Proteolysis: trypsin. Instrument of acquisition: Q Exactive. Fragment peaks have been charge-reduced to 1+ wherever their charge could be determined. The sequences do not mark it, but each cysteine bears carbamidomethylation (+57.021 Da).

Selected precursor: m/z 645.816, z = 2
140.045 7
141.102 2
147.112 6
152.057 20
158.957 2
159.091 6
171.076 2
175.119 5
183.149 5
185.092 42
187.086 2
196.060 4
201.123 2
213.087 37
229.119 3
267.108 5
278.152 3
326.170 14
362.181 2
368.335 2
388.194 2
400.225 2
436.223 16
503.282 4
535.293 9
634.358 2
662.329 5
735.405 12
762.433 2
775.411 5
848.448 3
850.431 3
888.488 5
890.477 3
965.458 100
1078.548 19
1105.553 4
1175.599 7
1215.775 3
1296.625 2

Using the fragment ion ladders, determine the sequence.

Precursor (2+) at m/z 645.816: neutral mass 1289.617 Da.

y series read C-terminus first; origin at water plus a proton (19.018):
y1 147.112: +128.094 = K
y2 278.152: +131.040 = M
y4 436.223: +158.071 = maybe A + S, or G + T; order not shown
y5 535.293: +99.070 = V
y6 634.358: +99.065 = V
y7 735.405: +101.047 = T
y8 850.431: +115.026 = D
y9 965.458: +115.027 = a mass that would fit D
y10 1078.548: +113.090 = L/I
y11 1175.599: +97.051 = P
Subtract the last y ion from the whole peptide (MH+): 115.03 = D

b ladder from the N-terminus, baseline proton = 1.007:
b2 213.087: +212.080 = maybe D + P; order not shown
b3 326.170: +113.083 = L/I

Reading, N- to C-terminus: DPL[gap 115.027]DTVV[gap 158.071]MK (unresolved stretches are given as masses). Leu and Ile weigh the same, so both are written L.

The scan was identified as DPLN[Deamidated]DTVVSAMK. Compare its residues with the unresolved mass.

- N[Deamidated]: calculated 115.027, observed 115.027
- SA: calculated 158.069, observed 158.071
The whole peptide comes to 1289.617 Da, against 1289.617 measured.

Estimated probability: 0.99
Peaks accounted for:
- 147.112: y1
- 185.092: a2
- 201.123: int TV
- 213.087: b2
- 229.119: int LN[Deamidated]
- 278.152: y2
- 326.170: b3
- 436.223: y4
- 535.293: y5
- 634.358: y6
- 735.405: y7
- 850.431: y8
- 965.458: y9
- 1078.548: y10
- 1175.599: y11